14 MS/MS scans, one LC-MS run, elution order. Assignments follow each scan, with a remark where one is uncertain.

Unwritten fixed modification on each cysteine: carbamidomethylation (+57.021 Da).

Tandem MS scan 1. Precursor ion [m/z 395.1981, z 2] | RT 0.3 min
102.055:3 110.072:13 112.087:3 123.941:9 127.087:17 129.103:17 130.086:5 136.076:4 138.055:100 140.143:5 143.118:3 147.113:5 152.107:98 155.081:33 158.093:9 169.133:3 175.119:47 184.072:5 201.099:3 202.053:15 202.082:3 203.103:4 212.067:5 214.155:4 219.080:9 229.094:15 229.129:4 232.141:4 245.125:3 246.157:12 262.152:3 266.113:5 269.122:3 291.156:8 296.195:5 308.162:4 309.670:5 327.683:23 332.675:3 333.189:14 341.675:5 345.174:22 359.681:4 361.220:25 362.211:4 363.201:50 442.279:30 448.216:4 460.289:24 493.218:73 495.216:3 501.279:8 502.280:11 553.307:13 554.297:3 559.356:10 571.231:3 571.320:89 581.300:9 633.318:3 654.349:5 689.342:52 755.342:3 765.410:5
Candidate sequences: no reliable match

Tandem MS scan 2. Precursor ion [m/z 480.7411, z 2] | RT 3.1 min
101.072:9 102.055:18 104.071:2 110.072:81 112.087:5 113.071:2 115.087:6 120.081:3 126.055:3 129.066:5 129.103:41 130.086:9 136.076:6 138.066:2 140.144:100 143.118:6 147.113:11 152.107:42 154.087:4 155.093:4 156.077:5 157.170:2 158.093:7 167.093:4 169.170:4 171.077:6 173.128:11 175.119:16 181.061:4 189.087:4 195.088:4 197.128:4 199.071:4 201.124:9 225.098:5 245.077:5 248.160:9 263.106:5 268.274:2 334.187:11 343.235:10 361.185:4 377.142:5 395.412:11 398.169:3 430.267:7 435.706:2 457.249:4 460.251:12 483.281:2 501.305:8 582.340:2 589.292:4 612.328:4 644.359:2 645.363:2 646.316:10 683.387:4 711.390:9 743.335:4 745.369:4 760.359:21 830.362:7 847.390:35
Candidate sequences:
  ISNGEGVER (98%)
Stretches of unproven order: G6-E8
Identified fragments:
- 847.390: y8
- 760.359: y7
- 102.055: E immonium
- 175.119: y1
- 460.251: y4
- 173.128: a2
- 646.316: y6
- 201.124: b2
- 830.362: y8-NH3
- 158.093: y1-NH3
- 112.087: R-NH3 immonium
- 589.292: y5
- 743.335: y7-NH3

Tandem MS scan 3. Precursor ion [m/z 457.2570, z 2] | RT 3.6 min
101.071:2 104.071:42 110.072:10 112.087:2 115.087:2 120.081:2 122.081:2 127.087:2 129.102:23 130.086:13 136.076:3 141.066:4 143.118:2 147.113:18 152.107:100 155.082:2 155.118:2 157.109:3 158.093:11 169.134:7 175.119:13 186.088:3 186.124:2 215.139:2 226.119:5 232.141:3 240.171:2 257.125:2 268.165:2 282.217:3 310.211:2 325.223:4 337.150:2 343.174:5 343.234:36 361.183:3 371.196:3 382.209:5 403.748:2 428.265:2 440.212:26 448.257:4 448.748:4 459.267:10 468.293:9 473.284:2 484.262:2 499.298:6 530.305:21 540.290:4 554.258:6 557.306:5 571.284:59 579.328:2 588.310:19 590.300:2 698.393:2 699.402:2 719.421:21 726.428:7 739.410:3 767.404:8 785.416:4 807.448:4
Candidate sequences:
  RGEIDK(+68.03)K (35%)
Identified fragments:
- 571.284: b5
- 343.234: y2
- 129.102: y1-H2O
- 147.113: y1
- 130.086: y1-NH3
- 767.404: b6
- 554.258: b5-NH3
- 343.174: b3
- 325.223: y2-H2O
- 448.748: prec-NH3²⁺
- 448.257: prec-H2O²⁺
- 739.410: a6
- 112.087: R-NH3 immonium

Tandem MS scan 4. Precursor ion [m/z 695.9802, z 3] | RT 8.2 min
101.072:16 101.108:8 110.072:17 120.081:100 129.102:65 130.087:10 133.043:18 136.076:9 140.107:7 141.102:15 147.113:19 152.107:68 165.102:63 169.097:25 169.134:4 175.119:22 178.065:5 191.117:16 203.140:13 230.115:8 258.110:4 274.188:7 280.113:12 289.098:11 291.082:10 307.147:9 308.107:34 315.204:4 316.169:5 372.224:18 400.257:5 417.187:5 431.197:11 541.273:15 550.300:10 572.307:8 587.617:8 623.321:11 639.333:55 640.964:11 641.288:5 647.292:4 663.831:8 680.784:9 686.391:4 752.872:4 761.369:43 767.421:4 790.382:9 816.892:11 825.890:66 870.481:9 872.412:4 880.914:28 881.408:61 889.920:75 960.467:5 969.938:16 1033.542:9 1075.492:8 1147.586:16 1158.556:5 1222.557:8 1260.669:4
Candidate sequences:
  FCQEEDK(+68.03)STNRPYTSR (98%)
Stretches of unproven order: E5-D6, S8-R11, P12-S15
Identified fragments:
- 120.081: F immonium
- 889.920: y14²⁺
- 825.890: y13²⁺
- 881.408: y14-NH3²⁺
- 639.333: y10²⁺
- 761.369: y12²⁺
- 308.107: b2
- 880.914: y14-H2O²⁺
- 175.119: y1
- 133.043: C(cam) immonium
- 969.938: y15²⁺
- 101.072: Q immonium
- 541.273: y9²⁺
- 280.113: a2
- 816.892: y13-H2O²⁺
- 289.098: internal CQ
- 623.321: y5
- 136.076: Y immonium
- 230.115: internal QE-CO
- 258.110: internal QE

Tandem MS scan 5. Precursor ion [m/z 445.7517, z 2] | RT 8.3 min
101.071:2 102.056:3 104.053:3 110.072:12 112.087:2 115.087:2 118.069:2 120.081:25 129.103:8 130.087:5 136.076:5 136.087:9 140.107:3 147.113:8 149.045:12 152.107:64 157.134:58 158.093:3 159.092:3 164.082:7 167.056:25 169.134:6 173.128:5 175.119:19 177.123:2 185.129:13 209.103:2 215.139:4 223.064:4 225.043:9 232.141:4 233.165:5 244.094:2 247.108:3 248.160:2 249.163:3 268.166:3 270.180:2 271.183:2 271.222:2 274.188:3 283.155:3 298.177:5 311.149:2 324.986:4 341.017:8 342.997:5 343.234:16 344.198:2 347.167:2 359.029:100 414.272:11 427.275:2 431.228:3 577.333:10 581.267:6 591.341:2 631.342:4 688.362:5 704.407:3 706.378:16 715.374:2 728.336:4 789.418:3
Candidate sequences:
  AIEYAK(+68.03)K (90%)
Stretches of unproven order: A1-I2
Identified fragments:
- 157.134: a2
- 706.378: y5
- 343.234: y2
- 185.129: b2
- 414.272: y3
- 577.333: y4
- 129.103: y1-H2O
- 147.113: y1
- 688.362: y5-H2O
- 136.076: Y immonium
- 130.087: y1-NH3
- 102.056: E immonium
- 431.228: internal YAK(+68.03)

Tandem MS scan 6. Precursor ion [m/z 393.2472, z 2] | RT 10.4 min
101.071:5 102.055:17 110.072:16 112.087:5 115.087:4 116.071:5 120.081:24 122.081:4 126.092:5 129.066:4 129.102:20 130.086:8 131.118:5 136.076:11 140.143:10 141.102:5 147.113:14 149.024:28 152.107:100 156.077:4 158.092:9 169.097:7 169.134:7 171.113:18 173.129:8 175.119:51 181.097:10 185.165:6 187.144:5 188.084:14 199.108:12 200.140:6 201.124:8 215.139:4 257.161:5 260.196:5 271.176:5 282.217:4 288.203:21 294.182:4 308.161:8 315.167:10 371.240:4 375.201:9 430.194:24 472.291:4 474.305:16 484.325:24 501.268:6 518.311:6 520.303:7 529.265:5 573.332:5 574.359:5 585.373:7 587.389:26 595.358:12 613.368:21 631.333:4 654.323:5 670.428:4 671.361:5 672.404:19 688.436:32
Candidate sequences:
  TPLSVLR (65%)
Identified fragments:
- 175.119: y1
- 587.389: y5
- 288.203: y2
- 171.113: a2
- 474.305: y4
- 199.108: b2
- 181.097: b2-H2O
- 158.092: y1-NH3
- 271.176: y2-NH3
- 112.087: R-NH3 immonium
- 294.182: b3-H2O

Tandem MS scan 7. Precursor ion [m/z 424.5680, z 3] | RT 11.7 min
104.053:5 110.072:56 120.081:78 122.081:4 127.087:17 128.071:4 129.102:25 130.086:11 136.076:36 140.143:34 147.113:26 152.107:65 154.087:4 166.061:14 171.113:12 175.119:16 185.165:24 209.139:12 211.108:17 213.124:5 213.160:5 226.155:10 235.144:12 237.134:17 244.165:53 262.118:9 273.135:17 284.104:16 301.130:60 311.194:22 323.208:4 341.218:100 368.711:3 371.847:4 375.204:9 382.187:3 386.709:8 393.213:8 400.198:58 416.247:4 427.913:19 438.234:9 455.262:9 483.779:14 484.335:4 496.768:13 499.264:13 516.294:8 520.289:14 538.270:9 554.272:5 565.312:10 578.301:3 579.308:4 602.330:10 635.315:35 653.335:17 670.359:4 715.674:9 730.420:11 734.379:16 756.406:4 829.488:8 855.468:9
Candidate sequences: no reliable match

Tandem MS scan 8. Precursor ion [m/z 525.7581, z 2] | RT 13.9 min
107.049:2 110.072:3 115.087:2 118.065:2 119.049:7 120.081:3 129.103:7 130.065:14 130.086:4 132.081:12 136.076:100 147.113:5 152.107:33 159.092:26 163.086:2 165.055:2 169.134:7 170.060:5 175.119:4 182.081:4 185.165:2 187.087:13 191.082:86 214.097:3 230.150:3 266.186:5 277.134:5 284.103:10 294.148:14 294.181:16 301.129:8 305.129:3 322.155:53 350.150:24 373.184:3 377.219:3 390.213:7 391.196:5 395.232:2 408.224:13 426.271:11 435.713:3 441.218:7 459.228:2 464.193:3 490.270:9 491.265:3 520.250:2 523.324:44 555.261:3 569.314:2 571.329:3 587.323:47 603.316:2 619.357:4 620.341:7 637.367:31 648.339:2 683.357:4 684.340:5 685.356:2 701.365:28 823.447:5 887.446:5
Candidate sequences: no peptide assigned

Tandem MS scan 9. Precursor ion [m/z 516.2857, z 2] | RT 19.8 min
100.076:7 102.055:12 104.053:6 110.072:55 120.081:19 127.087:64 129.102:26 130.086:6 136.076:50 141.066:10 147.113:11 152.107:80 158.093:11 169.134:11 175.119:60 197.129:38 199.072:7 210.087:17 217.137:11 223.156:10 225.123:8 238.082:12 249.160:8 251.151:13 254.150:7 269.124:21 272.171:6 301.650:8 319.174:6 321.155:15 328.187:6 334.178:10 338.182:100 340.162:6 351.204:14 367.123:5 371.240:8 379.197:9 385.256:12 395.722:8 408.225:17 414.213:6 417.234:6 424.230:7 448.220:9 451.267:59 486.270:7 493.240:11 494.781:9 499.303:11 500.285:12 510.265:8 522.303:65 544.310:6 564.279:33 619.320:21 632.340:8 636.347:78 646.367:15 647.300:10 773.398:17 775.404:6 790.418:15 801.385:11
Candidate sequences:
  KAADM(+15.99)KVPR (35%)
Identified fragments:
- 175.119: y1
- 646.367: y5
- 158.093: y1-NH3
- 371.240: y3
- 254.150: b3-NH3
- 272.171: y2
- 104.053: M immonium

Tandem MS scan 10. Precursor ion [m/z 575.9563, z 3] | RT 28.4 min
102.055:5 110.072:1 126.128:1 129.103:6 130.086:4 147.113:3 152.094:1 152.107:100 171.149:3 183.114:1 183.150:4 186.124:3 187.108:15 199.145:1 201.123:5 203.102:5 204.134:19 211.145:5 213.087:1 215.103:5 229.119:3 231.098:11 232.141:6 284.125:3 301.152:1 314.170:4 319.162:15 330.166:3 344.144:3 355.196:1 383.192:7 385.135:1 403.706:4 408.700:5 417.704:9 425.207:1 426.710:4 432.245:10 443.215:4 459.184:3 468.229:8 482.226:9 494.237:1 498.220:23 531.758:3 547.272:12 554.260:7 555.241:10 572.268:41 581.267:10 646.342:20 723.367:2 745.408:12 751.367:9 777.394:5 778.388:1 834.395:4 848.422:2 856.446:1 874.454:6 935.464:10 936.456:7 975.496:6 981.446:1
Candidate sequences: none found

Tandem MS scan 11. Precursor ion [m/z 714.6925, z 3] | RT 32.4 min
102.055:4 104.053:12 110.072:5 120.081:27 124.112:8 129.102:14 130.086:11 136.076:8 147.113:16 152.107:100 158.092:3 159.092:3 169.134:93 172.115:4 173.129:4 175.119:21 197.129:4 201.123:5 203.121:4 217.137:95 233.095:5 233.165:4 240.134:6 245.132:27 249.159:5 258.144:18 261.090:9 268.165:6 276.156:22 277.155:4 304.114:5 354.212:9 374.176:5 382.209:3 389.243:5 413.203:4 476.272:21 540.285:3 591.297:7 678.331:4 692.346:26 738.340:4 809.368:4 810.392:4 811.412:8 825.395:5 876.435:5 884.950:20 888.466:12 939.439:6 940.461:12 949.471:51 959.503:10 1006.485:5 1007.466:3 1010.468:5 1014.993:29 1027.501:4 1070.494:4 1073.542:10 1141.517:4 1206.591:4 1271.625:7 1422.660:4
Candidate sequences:
  KDFFTWNM(+15.99)DGVLK(+68.03)TVEK (80%)
Identified fragments:
- 120.081: F immonium
- 276.156: y2
- 476.272: y4
- 258.144: y2-H2O
- 147.113: y1
- 129.102: y1-H2O
- 104.053: M immonium
- 130.086: y1-NH3
- 939.439: b7
- 374.176: b3-NH3
- 825.395: b6
- 876.435: y14²⁺
- 102.055: E immonium
- 413.203: b6²⁺
- 159.092: W immonium

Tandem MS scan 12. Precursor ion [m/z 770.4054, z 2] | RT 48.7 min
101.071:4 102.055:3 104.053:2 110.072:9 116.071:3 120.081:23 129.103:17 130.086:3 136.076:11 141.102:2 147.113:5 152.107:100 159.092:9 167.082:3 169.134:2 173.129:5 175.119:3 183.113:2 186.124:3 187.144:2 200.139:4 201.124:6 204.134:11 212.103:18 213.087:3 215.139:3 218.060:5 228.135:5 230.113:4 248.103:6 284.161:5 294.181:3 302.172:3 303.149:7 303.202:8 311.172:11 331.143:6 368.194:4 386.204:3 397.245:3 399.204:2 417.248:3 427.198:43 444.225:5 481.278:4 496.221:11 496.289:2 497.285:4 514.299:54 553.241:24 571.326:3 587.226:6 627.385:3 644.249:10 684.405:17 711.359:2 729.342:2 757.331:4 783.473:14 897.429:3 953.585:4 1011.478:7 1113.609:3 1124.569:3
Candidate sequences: not identified

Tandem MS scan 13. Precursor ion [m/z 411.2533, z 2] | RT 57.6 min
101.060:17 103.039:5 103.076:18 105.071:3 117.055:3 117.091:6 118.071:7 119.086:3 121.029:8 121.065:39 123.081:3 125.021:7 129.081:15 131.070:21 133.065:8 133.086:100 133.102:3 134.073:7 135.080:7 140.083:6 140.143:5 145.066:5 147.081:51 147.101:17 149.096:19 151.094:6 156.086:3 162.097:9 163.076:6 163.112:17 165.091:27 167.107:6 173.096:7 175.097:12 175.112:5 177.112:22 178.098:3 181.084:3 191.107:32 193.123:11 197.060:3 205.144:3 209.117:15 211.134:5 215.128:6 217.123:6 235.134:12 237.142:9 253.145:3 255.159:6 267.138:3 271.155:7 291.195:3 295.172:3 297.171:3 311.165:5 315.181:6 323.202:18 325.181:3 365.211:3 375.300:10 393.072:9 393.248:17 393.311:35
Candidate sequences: no reliable match

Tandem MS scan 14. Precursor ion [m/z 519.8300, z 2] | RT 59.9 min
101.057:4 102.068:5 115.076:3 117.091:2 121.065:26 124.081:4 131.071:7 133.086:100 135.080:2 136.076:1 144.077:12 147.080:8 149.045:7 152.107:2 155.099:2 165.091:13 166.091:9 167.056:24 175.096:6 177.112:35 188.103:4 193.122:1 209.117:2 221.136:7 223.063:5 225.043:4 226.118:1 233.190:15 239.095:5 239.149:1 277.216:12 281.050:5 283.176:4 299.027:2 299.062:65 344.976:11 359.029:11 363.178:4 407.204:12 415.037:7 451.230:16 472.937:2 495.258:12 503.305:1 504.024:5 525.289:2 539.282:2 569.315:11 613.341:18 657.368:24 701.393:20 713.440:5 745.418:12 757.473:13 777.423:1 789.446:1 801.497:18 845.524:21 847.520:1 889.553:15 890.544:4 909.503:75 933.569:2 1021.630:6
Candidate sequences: unknown

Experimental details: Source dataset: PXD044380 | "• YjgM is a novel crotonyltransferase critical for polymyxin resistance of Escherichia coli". This sample is of Escherichia coli origin. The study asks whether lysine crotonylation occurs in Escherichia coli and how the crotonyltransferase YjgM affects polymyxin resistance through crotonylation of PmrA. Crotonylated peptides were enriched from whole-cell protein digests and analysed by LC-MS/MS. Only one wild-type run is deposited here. Whole-cell protein digested with trypsin; crotonyl-lysine peptides enriched with anti-crotonyl resin; nanoLC on a 15 cm C18 column with a 40 min gradient; NSI Q Exactive Plus MS/MS. Conditions of this sample: material: whole-cell protein; genotype: wild type; extract: crotonyl-lysine peptide enrichment. Protease used: trypsin. Fragmented using HCD.